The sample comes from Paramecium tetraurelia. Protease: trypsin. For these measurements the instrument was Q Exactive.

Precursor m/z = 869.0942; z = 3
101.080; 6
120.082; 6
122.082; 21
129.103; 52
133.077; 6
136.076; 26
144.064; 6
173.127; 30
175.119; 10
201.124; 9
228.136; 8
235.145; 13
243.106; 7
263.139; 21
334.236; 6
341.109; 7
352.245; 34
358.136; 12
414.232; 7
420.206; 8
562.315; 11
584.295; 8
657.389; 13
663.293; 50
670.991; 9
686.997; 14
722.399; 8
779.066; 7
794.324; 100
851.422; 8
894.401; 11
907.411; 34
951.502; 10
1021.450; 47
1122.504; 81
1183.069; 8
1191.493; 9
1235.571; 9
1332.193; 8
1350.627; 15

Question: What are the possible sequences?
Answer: SLKTQVQDLNQDITNLMNENMR (secure)

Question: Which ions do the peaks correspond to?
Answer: 794.324 is y6 | 1122.504 is y9 | 663.293 is y5 | 1021.450 is y8 | 907.411 is y7 | 173.127 is a2 | 1350.627 is y11 | 657.389 is b6 | 358.136 is internal NQD | 175.119 is y1 | 1235.571 is y10 | 201.124 is b2 | 228.136 is internal QV | 420.206 is y3